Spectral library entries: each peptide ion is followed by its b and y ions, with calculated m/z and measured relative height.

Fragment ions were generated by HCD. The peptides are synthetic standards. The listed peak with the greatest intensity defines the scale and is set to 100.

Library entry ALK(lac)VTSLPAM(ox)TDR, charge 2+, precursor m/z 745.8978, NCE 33
(175.12, 100) "y(1)"
(185.13, 6) "b(2)"
(385.24, 55) "b(3)"
(391.19, 7) "y(3)"
(484.31, 6) "b(4)"
(706.32, 29) "y(6)"
(819.40, 9) "y(7)"
(906.43, 14) "y(8)"
(1007.48, 33) "y(9)"
(1106.55, 22) "y(10)"

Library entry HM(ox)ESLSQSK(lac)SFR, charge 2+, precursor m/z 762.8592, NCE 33
(175.12, 100) "y(1)"
(285.10, 61) "b(2)"
(409.22, 24) "y(3)"
(414.14, 8) "b(3)"
(501.18, 5) "b(4)"
(609.34, 8) "y(4)"
(696.37, 24) "y(5)"
(701.29, 7) "b(6)"
(824.43, 20) "y(6)"
(911.46, 63) "y(7)"
(1024.54, 19) "y(8)"
(1111.57, 40) "y(9)"
(1240.62, 76) "y(10)"

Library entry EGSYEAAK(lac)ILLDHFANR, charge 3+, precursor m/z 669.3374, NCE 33
(175.12, 33) "y(1)"
(187.07, 13) "b(2)"
(274.10, 13) "b(3)"
(289.16, 6) "y(2)"
(322.67, 9) "y(5)++"
(360.20, 14) "y(3)"
(436.72, 8) "y(7)++"
(493.26, 24) "y(8)++"
(507.27, 30) "y(4)"
(549.81, 25) "y(9)++"
(644.33, 69) "y(5)"
(649.86, 27) "y(10)++"
(685.38, 34) "y(11)++"
(720.90, 62) "y(12)++"
(759.35, 61) "y(6)"
(785.42, 35) "y(13)++"
(866.95, 5) "y(14)++"
(872.44, 85) "y(7)"
(985.52, 100) "y(8)"
(1098.61, 60) "y(9)"
(1298.72, 15) "y(10)"

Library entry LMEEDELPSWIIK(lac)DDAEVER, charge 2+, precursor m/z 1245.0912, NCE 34
(175.12, 23) "y(1)"
(245.13, 7) "b(2)"
(304.16, 7) "y(2)"
(374.17, 8) "b(3)"
(403.23, 13) "y(3)"
(503.22, 3) "b(4)"
(532.27, 5) "y(4)"
(603.31, 36) "y(5)"
(618.24, 7) "b(5)"
(718.34, 24) "y(6)"
(747.29, 8) "b(6)"
(833.36, 14) "y(7)"
(860.37, 4) "b(7)"
(1033.48, 23) "y(8)"
(1146.56, 32) "y(9)"
(1259.65, 19) "y(10)"
(1445.73, 9) "y(11)"
(1532.76, 8) "y(12)"
(1629.81, 100) "y(13)"
(1742.90, 10) "y(14)"

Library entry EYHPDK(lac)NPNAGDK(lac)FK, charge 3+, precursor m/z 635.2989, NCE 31
(147.11, 34) "y(1)"
(294.18, 24) "y(2)"
(333.68, 1) "y(5)++"
(421.69, 5) "b(6)++"
(430.17, 87) "b(3)"
(474.74, 74) "y(8)++"
(478.71, 8) "b(7)++"
(494.30, 37) "y(3)"
(584.26, 3) "b(9)++"
(609.32, 16) "y(4)"
(619.78, 12) "b(10)++"
(666.35, 94) "y(5)"
(689.34, 1) "y(11)++"
(737.38, 100) "y(6)"
(737.86, 1) "y(12)++"
(842.37, 20) "b(6)"
(851.43, 41) "y(7)"
(948.48, 56) "y(8)"
(956.41, 79) "b(7)"
(1062.52, 1) "y(9)"
(1167.51, 1) "b(9)"

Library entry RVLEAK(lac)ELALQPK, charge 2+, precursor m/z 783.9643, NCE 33
(147.11, 19) "y(1)"
(244.17, 100) "y(2)"
(372.22, 6) "y(3)"
(385.23, 3) "b(6)++"
(449.75, 12) "b(7)++"
(485.31, 4) "y(4)"
(498.30, 5) "b(4)"
(506.30, 11) "b(8)++"
(541.81, 11) "b(9)++"
(556.35, 2) "y(5)"
(569.34, 2) "b(5)"
(769.46, 7) "b(6)"
(898.50, 34) "b(7)"
(1011.58, 13) "b(8)"
(1082.62, 40) "b(9)"
(1195.70, 35) "b(10)"
(1323.76, 74) "b(11)"